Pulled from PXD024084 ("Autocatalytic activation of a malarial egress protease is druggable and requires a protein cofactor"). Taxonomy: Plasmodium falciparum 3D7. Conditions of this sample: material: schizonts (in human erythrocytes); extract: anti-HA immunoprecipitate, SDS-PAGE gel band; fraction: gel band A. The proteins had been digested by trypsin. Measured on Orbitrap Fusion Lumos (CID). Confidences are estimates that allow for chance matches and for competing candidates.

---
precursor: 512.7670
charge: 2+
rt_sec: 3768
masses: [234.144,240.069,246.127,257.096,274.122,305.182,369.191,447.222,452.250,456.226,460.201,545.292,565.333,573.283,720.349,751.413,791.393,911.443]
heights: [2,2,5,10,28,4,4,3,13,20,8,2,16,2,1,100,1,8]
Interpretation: LC[Carbamidomethyl]WIFASK
ID confidence: 99%
Chemical formula: C49H73N11O11S; Theoretical neutral mass: 1023.5212 Da; Precursor error: -1.7 ppm; Matched intensity: 93%; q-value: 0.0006; Neutral mass: 1023.519 Da; Specificity: one end was not made by the enzyme; Stretches of unproven order: S7-K8
Ions assigned:
y6	751.413
b2	274.122
y7++	456.226
y5	565.333
y4	452.250
b3	460.201
y7	911.443
a2	246.127
y3	305.182
y7-H2O++	447.222
b4	573.283
y2	234.144
a4	545.292
b6	791.393
b5	720.349